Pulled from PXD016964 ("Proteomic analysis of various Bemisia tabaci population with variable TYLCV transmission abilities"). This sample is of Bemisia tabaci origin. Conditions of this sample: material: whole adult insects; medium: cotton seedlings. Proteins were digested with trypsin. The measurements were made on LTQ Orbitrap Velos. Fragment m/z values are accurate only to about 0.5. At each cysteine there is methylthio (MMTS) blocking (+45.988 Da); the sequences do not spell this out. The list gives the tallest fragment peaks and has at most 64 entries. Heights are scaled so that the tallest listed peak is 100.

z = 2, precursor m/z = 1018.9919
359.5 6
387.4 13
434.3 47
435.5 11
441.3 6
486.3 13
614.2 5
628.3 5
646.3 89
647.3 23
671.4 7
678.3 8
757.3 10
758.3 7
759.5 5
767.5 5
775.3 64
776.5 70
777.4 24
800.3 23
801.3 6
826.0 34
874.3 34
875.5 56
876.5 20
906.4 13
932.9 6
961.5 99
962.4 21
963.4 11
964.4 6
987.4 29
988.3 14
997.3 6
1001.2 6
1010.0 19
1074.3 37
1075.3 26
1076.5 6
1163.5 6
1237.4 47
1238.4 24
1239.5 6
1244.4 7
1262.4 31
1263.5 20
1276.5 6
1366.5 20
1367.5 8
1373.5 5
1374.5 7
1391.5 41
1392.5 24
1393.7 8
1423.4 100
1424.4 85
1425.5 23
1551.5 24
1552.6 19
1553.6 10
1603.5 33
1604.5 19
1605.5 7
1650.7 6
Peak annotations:
434.3: y4
646.3: y6 +PD
775.3: y7 +E
874.3: y8 +V
987.4: y9 +L
1074.3: y10 +S
1237.4: y11 +Y
1366.5: y12 +E
1423.4: y13 +G
1551.5: y14 +K
776.5: y14^2+
1650.7: y15 +V
826.0: y15^2+
875.5: y16^2+ +V
932.9: y17^2+ +D
961.5: y18^2+ +G
486.3: b5
614.2: b6 +K
671.4: b7 +G
800.3: b8 +E
1163.5: b11 +YSL
1262.4: b12 +V
1391.5: b13 +E
1603.5: b15 +PD
757.3: y7-18
1244.4: b12-18
1373.5: b13-18
1374.5: b13-17
1010.0: precursor-18^2+
435.5: y4 M+1
647.3: y6 M+1
801.3: b8 M+1
988.3: y9 M+1
1075.3: y10 M+1
1238.4: y11 M+1
1263.5: b12 M+1
1367.5: y12 M+1
1392.5: b13 M+1
1424.4: y13 M+1
1552.6: y14 M+1
1604.5: b15 M+1
Matches:
#1 DGDVVKGEYSLVEPDGTTR [99%]
PTMs: none
Molecular formula: C86H137N23O34
Monoisotopic mass: 2035.9698 Da
Intensity explained: 85%
From protein: Cuticular protein (BEMITA_LOCUS6247, A0A9P0G4X8)
Organism: Bemisia tabaci
Precursor neutral mass: 2035.969 Da
Residues whose order the peaks leave open: P14-D15, G16-R19